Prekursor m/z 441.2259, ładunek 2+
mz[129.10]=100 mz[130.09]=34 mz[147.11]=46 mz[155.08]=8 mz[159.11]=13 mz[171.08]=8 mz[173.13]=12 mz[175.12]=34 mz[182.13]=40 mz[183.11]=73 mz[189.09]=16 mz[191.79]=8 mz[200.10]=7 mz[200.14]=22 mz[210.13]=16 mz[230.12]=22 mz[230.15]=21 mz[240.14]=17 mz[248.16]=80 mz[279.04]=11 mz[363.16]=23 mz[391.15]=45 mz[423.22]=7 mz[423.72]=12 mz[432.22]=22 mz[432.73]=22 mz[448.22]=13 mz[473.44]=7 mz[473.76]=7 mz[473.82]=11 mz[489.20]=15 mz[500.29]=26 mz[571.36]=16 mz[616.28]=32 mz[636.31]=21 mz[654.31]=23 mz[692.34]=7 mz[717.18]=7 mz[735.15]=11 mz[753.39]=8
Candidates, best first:
* QVSTW[Dioxidation]TK (85%)
* none of these (15%)
Modifications: dioxidation on W5
Chemical formula: C38H60N10O14
Theoretical neutral mass: 880.4290 Da
Error: +9.3 ppm
Cleavages seen: 4 of 6
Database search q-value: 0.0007
Organism: Homo sapiens
Labelled peaks: y1-H2O (129.10); y1-NH3 (130.09); y1 (147.11); a2 (200.14); b2-H2O (210.13); y2-H2O (230.15); y2 (248.16); p-H2O^2 (432.22); p-H2O^2 iso1 (432.73); y3-H2O (448.22); b5-H2O (616.28); y5-H2O (636.31); y5 (654.31); y6 (753.39)

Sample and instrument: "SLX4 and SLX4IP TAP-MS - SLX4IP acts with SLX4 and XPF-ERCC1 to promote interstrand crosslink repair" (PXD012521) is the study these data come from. The sample is from Homo sapiens. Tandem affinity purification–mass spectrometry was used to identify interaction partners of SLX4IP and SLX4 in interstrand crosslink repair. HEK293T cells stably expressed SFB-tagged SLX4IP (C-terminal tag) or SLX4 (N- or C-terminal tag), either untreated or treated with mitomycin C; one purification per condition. Sample details: strain: HEK293T; material: cells; treatment: mitomycin C; dose: 100 ng/ml; time: 24 h; extract: tandem affinity purification (streptavidin and S-protein beads). Cleaved with trypsin. Instrument: Q Exactive; fragmentation: HCD.